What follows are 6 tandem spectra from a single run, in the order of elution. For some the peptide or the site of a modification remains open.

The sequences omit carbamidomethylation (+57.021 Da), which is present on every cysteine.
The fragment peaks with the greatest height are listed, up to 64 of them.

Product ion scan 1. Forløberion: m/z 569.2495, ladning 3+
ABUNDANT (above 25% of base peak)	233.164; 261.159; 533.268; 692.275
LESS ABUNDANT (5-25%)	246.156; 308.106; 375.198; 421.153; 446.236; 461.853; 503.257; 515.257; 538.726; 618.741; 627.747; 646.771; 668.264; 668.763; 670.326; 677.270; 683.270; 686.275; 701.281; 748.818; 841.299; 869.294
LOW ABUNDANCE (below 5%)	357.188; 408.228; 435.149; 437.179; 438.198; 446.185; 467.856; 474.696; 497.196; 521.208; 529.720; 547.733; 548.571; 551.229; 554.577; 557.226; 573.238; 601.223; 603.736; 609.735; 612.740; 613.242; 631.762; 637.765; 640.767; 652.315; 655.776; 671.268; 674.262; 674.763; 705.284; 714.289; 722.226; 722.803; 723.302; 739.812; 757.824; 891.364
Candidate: no peptide assigned

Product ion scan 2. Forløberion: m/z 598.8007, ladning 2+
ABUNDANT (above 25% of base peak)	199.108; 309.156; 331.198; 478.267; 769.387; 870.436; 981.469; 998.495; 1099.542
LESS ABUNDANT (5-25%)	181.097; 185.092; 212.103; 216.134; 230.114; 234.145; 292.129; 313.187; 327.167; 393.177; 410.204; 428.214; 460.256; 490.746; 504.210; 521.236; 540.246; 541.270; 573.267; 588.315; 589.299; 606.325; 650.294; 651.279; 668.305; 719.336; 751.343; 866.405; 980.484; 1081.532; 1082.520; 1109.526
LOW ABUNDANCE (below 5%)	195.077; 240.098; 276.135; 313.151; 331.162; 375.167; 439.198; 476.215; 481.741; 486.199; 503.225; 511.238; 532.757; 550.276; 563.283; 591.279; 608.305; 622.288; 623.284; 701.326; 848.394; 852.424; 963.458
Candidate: PTQTYQFPSK [confident]
Modified residues: none
Mass error: -0.4 ppm
Source protein: NADH-ubiquinone oxidoreductase-like protein (CTHT_0011100, G0S0S8)
Fragment ions:
| m/z | ion |
|---|---|
| 181.097 | b2-H2O |
| 185.092 | internal PS |
| 199.108 | b2 |
| 212.103 | internal TQ-H2O |
| 216.134 | y2-H2O |
| 230.114 | internal TQ |
| 234.145 | y2 |
| 276.135 | internal QF |
| 292.129 | internal YQ |
| 309.156 | b3-H2O |
| 313.151 | internal TQT-H2O |
| 313.187 | y3-H2O |
| 327.167 | b3 |
| 331.162 | internal TQT |
| 331.198 | y3 |
| 375.167 | internal QTY-H2O |
| 393.177 | internal QTY |
| 410.204 | b4-H2O |
| 428.214 | b4 |
| 439.198 | internal YQF |
| 460.256 | y4-H2O |
| 478.267 | y4 |
| 490.746 | y8-H2O++ |
| 521.236 | internal QTYQ |
| 540.246 | internal TYQF |
| 541.270 | y9-H2O++ |
| 550.276 | y9++ |
| 563.283 | a5 |
| 573.267 | b5-H2O |
| 588.315 | y5-H2O |
| 589.299 | y5-NH3 |
| 591.279 | b5 |
| 606.325 | y5 |
| 701.326 | b6-H2O |
| 719.336 | b6 |
| 769.387 | y6 |
| 848.394 | b7-H2O |
| 852.424 | y7-H2O |
| 866.405 | b7 |
| 870.436 | y7 |
| 963.458 | b8 |
| 980.484 | y8-H2O |
| 981.469 | y8-NH3 |
| 998.495 | y8 |
| 1081.532 | y9-H2O |
| 1082.520 | y9-NH3 |
| 1099.542 | y9 |

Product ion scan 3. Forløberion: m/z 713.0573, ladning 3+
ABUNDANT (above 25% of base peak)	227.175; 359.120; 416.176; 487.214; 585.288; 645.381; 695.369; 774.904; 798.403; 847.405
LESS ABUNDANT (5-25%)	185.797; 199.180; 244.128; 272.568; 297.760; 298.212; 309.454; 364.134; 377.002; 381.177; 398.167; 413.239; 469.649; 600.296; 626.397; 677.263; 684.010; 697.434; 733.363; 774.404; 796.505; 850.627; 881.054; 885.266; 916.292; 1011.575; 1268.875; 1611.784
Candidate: RAAAEAYNPPADLVAGLAPLR isolated at M+1 [fairly confident]
Modified residues: none
Source protein: Homoserine O-acetyltransferase-like protein (CTHT_0004280, G0RZU9)
Fragment ions:
| m/z | ion |
|---|---|
| 626.397 | y6 |
| 645.381 | y13++ |
| 697.434 | y7 |
| 733.363 | b7 |
| 796.505 | y8 |
| 847.405 | b8 |

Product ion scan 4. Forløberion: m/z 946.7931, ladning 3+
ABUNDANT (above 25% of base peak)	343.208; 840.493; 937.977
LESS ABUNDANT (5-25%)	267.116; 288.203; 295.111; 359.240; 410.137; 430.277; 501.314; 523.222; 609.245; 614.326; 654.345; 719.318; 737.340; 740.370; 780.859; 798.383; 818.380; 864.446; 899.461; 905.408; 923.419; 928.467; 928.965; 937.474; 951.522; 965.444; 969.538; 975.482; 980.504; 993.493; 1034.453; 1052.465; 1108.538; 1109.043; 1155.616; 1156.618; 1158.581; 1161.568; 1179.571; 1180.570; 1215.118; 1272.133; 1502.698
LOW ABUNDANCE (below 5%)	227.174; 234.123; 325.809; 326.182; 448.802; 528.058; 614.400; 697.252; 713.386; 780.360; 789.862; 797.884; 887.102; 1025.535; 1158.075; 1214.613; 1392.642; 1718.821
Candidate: M[Oxidation]FDLVEEQRPNSLTPVFVTCDPAR isolated at M+1 [fairly confident]
Modified residues: oxidation on M1
Source protein: Cytochrome c oxidase-like protein (CTHT_0014210, G0S1N2)
Fragment ions:
| m/z | ion |
|---|---|
| 267.116 | a2 |
| 295.111 | b2 |
| 326.182 | y3-NH3 |
| 343.208 | y3 |
| 410.137 | b3 |
| 523.222 | b4 |
| 719.318 | y6 |
| 818.380 | y7 |
| 965.444 | y8 |
| 1108.538 | y19++ |
| 1109.043 | y19++ iso1 |
| 1158.075 | y20++ |
| 1158.581 | y20++ iso1 |
| 1161.568 | y10 |
| 1214.613 | y21++ |
| 1215.118 | y21++ iso1 |
| 1272.133 | y22++ |

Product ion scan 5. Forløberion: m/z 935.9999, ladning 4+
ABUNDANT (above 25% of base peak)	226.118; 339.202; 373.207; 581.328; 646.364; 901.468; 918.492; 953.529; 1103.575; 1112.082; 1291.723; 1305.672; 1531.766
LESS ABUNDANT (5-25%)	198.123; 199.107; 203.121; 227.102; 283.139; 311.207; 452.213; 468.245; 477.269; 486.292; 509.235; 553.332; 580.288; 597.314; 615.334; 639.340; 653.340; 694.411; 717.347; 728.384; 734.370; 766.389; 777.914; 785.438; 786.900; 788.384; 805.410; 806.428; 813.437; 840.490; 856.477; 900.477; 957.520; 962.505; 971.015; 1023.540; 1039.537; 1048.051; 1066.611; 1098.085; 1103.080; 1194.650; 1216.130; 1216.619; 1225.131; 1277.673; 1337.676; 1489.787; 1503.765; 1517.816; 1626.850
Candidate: QIFAHHAIPPWERPFIPGQPEPQLPAGIEIPEK isolated at M+1 [confident]
Modified residues: none
Source protein: NADH-ubiquinone oxidoreductase (CTHT_0010950, G0S0R3)
Fragment ions:
| m/z | ion |
|---|---|
| 198.123 | internal QP-CO |
| 199.107 | internal PE-CO |
| 226.118 | internal QP |
| 227.102 | internal PE |
| 283.139 | internal PGQ |
| 339.202 | internal PQL |
| 373.207 | y3 |
| 452.213 | internal QPEP |
| 468.245 | internal EPQL |
| 477.269 | y9++ |
| 486.292 | y4 |
| 509.235 | internal PGQPE |
| 580.288 | b5-NH3 |
| 581.328 | internal PAGIEI |
| 597.314 | b5 |
| 615.334 | y5 |
| 646.364 | y12++ |
| 717.347 | b6-NH3 |
| 734.370 | b6 |
| 785.438 | y7 |
| 788.384 | b7-NH3 |
| 805.410 | b7 |
| 856.477 | y8 |
| 900.477 | y17++ |
| 901.468 | b8-NH3 |
| 918.492 | b8 |
| 953.529 | y9 |
| 962.505 | b16-NH3++ |
| 971.015 | b16++ |
| 1039.537 | b18-NH3++ |
| 1048.051 | b18++ |
| 1066.611 | y10 |
| 1103.080 | b19-H2O++ |
| 1103.575 | b19-NH3++ |
| 1112.082 | b19++ |
| 1216.130 | b21-H2O++ |
| 1216.619 | b21-NH3++ |
| 1225.131 | b21++ |
| 1291.723 | y12 |
| 1337.676 | b23++ |
| 1517.816 | y14 |

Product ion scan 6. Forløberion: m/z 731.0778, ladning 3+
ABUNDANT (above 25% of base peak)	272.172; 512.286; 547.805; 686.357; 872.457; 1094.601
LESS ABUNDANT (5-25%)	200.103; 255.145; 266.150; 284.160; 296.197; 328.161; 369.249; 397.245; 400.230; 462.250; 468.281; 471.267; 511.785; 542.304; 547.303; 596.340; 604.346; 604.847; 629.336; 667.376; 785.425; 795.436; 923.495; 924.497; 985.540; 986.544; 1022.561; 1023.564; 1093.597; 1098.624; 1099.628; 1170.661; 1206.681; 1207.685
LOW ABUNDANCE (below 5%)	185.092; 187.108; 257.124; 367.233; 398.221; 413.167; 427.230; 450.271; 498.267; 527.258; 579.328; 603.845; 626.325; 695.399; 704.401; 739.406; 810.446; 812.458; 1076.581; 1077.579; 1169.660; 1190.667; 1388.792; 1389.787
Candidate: PSVIAQAQQVALLSVGSAAQPR [confident]
Modified residues: none
Mass error: -0.2 ppm
Source protein: NADH-ubiquinone oxidoreductase-like protein (CTHT_0063510, G0SEF0)
Fragment ions:
| m/z | ion |
|---|---|
| 185.092 | b2 |
| 187.108 | internal SV |
| 200.103 | internal AQ |
| 255.145 | y2-NH3 |
| 257.124 | internal QQ |
| 266.150 | b3-H2O |
| 272.172 | y2 |
| 284.160 | b3 |
| 328.161 | internal QAQ |
| 369.249 | a4 |
| 397.245 | b4 |
| 400.230 | y3 |
| 427.230 | internal AQQV |
| 450.271 | b5-H2O |
| 468.281 | b5 |
| 471.267 | y4 |
| 542.304 | y5 |
| 596.340 | b6 |
| 629.336 | y6 |
| 667.376 | b7 |
| 686.357 | y7 |
| 785.425 | y8 |
| 795.436 | b8 |
| 872.457 | y9 |
| 923.495 | b9 |
| 985.540 | y10 |
| 1022.561 | b10 |
| 1076.581 | b11-NH3 |
| 1077.579 | b11-NH3 iso1 |
| 1093.597 | b11 |
| 1098.624 | y11 |
| 1169.660 | y12 |
| 1206.681 | b12 |
| 1388.792 | b14-H2O |
| 1389.787 | b14-H2O iso1 |

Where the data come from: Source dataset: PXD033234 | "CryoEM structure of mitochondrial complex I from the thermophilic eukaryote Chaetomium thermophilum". Organism(s): Thermochaetoides thermophila. Purified complex I reduced with TCEP, alkylated with IAA, digested on S-Trap, C18 desalted; nanoLC on 50 cm C18 column, 45 min gradient, Orbitrap Fusion Lumos data-dependent HCD. Experimental condition: material: purified mitochondrial complex I. Cleaved with trypsin. Fragmentation: HCD; instrument: Orbitrap Fusion Lumos.